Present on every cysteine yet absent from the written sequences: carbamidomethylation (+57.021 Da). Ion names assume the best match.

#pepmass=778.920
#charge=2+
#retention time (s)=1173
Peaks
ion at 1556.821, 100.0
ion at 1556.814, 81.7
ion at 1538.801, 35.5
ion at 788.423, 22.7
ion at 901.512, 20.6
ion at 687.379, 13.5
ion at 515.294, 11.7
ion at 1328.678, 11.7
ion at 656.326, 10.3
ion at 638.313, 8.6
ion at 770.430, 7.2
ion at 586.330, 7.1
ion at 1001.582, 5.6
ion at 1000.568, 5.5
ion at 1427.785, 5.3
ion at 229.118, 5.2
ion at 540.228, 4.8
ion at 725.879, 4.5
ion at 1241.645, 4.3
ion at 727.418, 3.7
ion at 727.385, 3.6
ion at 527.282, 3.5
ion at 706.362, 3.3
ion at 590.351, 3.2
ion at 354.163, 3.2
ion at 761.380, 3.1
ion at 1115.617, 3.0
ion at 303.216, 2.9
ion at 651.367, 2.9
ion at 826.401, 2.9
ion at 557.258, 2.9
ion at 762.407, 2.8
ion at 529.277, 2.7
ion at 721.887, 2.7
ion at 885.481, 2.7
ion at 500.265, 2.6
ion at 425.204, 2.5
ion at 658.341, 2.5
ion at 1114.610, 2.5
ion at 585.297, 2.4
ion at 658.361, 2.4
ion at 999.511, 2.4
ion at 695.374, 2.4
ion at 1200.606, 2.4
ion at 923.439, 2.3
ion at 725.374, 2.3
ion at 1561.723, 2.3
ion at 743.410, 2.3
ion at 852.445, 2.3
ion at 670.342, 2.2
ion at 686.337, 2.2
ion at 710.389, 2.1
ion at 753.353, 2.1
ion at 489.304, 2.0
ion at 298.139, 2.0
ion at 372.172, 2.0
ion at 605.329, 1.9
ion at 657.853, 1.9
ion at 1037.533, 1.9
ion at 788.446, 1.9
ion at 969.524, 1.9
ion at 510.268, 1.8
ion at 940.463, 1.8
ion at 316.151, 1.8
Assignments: y2 (303.216), y4 (515.294), y5 (586.330), y6 (687.379), y7 (788.423), y8 (901.512), y9 (1000.568), y10 (1114.610), y12++ (657.853), y13 (1427.785), b3 (372.172), b5 (557.258), b6 (656.326), y6-NH3 (670.342), b3-H2O (354.163), b4-H2O (425.204), b5-NH3 (540.228), b6-H2O (638.313), b8-H2O (852.445), prec (1556.821), y12++ iso1 (658.361), y10 iso1 (1115.617)
Best candidate: ELEANVLTTAPDRK, probability 0.99
Modifications: none
Calculated mass: 1555.8206 Da
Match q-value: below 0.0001
From protein: Structural maintenance of chromosomes protein 4 (Smc4, Q8CG47)
Protein's organism: Mus musculus
Neutral mass: 1555.825 Da
Order taken from the database: P11-D12, R13-K14

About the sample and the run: Sample from Mus musculus. Experimental condition: material: bone marrow myeloma cells; treatment: immunoprecipitation with anti-YBX1 antibody; extract: YBX1 immunoprecipitate, in-gel trypsin digest. Proteolysis was carried out with trypsin. Instrument and fragmentation method: Q Exactive HF, CID.